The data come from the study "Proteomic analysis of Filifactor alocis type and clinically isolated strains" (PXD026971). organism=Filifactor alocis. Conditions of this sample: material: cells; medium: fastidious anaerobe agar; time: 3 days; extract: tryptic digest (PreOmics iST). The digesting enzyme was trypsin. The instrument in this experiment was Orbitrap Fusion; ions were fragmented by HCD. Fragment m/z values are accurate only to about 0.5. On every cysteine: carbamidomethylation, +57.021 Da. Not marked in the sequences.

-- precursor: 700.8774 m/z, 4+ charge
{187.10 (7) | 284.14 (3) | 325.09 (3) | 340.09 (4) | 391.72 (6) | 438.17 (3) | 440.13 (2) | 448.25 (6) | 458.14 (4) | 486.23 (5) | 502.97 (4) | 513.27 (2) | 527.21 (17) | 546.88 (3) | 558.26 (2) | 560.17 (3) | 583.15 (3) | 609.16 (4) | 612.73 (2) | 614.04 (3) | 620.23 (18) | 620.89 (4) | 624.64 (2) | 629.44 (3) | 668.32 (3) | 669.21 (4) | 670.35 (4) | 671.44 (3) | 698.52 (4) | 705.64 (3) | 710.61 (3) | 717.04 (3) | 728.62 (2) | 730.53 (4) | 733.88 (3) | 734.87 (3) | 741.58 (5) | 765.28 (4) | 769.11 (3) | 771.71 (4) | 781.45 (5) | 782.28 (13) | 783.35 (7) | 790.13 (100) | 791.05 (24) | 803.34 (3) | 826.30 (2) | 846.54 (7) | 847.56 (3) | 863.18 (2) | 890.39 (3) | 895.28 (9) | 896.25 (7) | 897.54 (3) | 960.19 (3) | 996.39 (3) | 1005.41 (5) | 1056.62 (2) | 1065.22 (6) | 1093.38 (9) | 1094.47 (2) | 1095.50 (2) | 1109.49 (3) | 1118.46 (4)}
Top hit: DVPASSDPLNIIPSGVRPPSDTVPNKK
Certainty: fairly confident
Mods: none | Chemical formula: C122H202N34O41 | Calculated mass: 2799.4767 Da | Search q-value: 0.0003 | Protein: Uncharacterized protein (HMPREF0389_00414, D6GS58) | Protein positions: 284-310 | Taxon: Filifactor alocis | Residues the ladder does not order: D1-D7, P8-L9, P13-V16, R17-V23, P24-K27
Peak assignments: 187.10 = a2; 284.14 = a3; 486.23 = y4; 527.21 = y15 3+; 620.23 = y11 2+; 782.28 = b16 2+; 790.13 = y15 2+; 846.54 = y16 2+; 960.19 = y18 2+; 996.39 = b10; 1065.22 = y20 2+; 1109.49 = b11